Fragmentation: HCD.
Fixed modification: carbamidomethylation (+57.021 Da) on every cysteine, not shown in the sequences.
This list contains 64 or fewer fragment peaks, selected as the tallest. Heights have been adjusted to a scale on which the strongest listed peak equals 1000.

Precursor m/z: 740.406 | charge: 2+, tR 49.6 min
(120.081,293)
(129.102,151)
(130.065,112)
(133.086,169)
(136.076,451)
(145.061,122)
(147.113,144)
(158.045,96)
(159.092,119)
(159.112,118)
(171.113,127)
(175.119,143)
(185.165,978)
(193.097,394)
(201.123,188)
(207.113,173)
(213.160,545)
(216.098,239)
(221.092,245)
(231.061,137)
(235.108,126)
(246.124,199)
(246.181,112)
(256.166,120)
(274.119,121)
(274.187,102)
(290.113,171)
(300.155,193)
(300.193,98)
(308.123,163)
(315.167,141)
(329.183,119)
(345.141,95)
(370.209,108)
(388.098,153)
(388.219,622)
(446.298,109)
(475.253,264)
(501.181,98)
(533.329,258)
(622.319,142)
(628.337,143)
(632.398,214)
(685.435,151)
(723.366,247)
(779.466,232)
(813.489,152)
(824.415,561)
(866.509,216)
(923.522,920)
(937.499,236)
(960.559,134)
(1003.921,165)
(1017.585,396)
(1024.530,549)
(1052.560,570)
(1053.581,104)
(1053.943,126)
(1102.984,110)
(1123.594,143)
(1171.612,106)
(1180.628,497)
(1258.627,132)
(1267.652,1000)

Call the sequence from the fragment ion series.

With m/z 740.406 and charge 2+, the precursor has a neutral mass of 1478.797 Da.

The y-ion series, read from the C-terminus, with a start of 19.018 (water plus a proton):
y1 147.113: +128.095 = K
y2 246.181: +99.068 = V
y4 446.298: +200.117 = a gap that may be L/I + S, or T + V (this step gives no order)
y5 533.329: +87.031 = S
y6 632.398: +99.069 = V
y7 779.466: +147.068 = F
y9 923.522: +144.056 = a gap that may be G + S (this step gives no order)
y10 1052.560: +129.038 = E
y11 1123.594: +71.034 = A
y12 1180.628: +57.034 = G
y13 1267.652: +87.024 = S
MH+ minus the last y ion: 212.15 = a gap that may be L/I + V (this step gives no order)

b series | from N-terminus | start H+ (1.007):
b2 213.160: +212.153 = a gap that may be L/I + V (this step gives no order)
b3 300.193: +87.033 = S

These singly charged ions give only part of the sequence: [212.153 Da]SGAE[144.056 Da]FVS[200.117 Da]VK.

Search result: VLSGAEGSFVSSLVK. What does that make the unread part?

212.153 = VL (calculated 212.152)
144.056 = GS (calculated 144.053)
200.117 = SL (calculated 200.116)
Peptide mass: 1478.798 Da (calculated).

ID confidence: almost certain
Peak identities: y13 = 1267.652, a2 = 185.165, y9 = 923.522, y10 = 1052.560, b2 = 213.160, y12 = 1180.628, Imm-F = 120.081, y5 = 533.329, int. SGA = 216.098, y7 = 779.466, y6 = 632.398, int. LS = 201.123, int. SF-CO = 207.113, y1-H2O = 129.102, y1 = 147.113, y11 = 1123.594, int. SF = 235.108, int. SG = 145.061, int. LSGA = 329.183, y2 = 246.181, y4 = 446.298, b3 = 300.193, int. SGAE = 345.141